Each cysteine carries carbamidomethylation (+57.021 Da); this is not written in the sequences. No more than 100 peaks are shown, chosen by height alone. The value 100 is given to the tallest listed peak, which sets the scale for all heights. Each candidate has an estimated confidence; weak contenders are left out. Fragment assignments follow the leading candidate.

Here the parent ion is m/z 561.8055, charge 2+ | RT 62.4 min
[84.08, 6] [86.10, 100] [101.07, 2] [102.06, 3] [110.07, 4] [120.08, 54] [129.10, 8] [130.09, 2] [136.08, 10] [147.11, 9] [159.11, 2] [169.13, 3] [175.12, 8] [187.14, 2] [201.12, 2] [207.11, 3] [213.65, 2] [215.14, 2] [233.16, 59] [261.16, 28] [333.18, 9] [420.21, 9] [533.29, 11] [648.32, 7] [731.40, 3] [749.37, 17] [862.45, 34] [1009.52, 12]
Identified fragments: 147.11 -> y1 +K, 333.18 -> y3 +GE, 420.21 -> y4 +S, 533.29 -> y5 +L, 648.32 -> y6 +D, 749.37 -> y7 +T, 862.45 -> y8 +L, 1009.52 -> y9 +F, 261.16 -> b2 +IF, 129.10 -> y1-H2O, 130.09 -> y1-NH3, 233.16 -> a2, 187.14 -> int LT-CO, 201.12 -> int LS, 215.14 -> int LT, 84.08 -> imm K-NH3, 86.10 -> imm L/I, 102.06 -> imm E, 120.08 -> imm F
Sequence: IFLTDLSGEK
Conf.: confident
Not ruled out: none
Elemental formula: C51H83N11O17
Precursor error: -0.3 ppm
Explained intensity: 91%
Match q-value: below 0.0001
Measured neutral mass: 1121.596 Da
Residues the ladder does not order: G8-E9

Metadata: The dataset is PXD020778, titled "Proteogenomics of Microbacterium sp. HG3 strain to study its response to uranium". Sample organism: Microbacterium sp. Conditions of this sample: strain: HG3. The protease here was trypsin. MS used: Q Exactive HF.